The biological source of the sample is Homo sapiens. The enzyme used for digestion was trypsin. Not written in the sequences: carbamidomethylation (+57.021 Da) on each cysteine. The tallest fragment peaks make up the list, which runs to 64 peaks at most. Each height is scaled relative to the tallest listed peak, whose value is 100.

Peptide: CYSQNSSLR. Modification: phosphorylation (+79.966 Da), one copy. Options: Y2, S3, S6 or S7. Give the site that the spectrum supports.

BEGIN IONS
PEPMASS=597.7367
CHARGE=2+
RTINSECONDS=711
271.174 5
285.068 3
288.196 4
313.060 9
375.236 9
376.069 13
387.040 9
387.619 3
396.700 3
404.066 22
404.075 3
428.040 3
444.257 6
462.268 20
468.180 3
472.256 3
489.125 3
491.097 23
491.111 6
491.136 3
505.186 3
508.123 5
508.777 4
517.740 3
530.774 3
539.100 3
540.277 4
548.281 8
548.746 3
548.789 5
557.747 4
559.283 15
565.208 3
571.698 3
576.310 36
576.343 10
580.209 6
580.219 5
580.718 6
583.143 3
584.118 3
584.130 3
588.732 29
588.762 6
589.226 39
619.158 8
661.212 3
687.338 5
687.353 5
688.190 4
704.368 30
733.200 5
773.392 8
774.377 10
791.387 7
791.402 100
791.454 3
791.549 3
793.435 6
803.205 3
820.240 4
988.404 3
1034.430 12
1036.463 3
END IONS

The site is Y2: CY[Phospho]SQNSSLR. b2 at 404.066 and y7 at 791.402 will fit Y2 but will not fit S3. Ion evidence (y5 at 576.310, y6 at 704.368 and y7 at 791.402) fits Y2, not S6. Placement on Y2 fits y5 at 576.310, y6 at 704.368 and y7 at 791.402; placement on S7 does not.

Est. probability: 99%
Marked peaks:
y3 375.236
y4 462.268
y5 576.310
y6 704.368
y7 791.402
y8 1034.430
b2 404.066
b3 491.097
b4 619.158
b5 733.200
b6 820.240
y2-NH3 271.174
y4-H2O 444.257
y5-NH3 559.283
y6-NH3 687.338
y7-H2O 773.392
y7-NH3 774.377
b6-NH3 803.205
a2 376.069
precursor-H3PO4 2+ 548.746
precursor-H2O 2+ 588.732
precursor-NH3 2+ 589.226